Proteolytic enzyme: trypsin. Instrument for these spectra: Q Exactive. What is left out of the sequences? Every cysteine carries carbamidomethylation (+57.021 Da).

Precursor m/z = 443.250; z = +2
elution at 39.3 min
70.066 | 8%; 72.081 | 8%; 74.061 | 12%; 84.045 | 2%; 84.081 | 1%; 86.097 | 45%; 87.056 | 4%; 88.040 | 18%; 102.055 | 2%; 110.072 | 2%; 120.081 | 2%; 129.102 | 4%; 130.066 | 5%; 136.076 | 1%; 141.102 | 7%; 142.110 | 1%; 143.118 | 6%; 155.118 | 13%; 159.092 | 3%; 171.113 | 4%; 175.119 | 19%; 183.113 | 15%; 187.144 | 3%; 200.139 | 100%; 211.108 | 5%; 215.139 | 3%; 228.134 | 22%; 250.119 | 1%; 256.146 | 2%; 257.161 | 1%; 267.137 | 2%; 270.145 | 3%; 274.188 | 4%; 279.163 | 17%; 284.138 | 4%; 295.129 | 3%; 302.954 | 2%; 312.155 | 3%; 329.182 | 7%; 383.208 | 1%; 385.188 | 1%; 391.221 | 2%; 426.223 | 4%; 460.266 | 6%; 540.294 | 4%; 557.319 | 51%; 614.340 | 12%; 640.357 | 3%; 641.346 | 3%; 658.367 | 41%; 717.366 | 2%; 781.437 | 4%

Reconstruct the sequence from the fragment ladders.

Precursor record: m/z 443.250 | charge 2+ | neutral mass 884.485 Da.

y fragments, read from the C-terminus, starting with one water and one proton (19.018):
y1 175.119: +156.101 = R
y2 274.188: +99.069 = V
y3 460.266: +186.078 = W
y4 557.319: +97.053 = P
y5 658.367: +101.048 = T
Last y -> MH+ (whole peptide): 227.13 = a gap that may be A + R, or L/I + N, or Q + V (this step gives no order)

We read the b series from the N-terminus, starting from a proton (1.007):
b2 228.134: +227.127 = a gap that may be A + R, or L/I + N, or Q + V (this step gives no order)
b3 329.182: +101.048 = T

From these steps alone: [gap 227.127]TPWVR.

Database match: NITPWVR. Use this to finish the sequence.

NI accounts for the 227.127 gap (calc. 227.127).
Whole peptide: calculated 884.487 Da, measured 884.485.

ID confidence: 99%
Peak assignments: y(1) = 175.119, y(2) = 274.188, y(3) = 460.266, y(4) = 557.319, y(4)^2 = 279.163, y(5) = 658.367, b(2) = 228.134, b(3) = 329.182, y(2)-NH3 = 257.161, y(4)-NH3 = 540.294, y(5)-H2O = 640.357, y(5)-NH3 = 641.346, b(2)-NH3 = 211.108, b(3)-NH3 = 312.155, a(1) = 87.056, a(2) = 200.139, int. IT-CO = 187.144, int. IT = 215.139, int. PW-CO = 256.146, int. PW = 284.138, int. PWV = 383.208, int. TPW = 385.188, immonium P = 70.066, immonium V = 72.081, immonium T = 74.061, immonium L/I = 86.097, immonium W = 159.092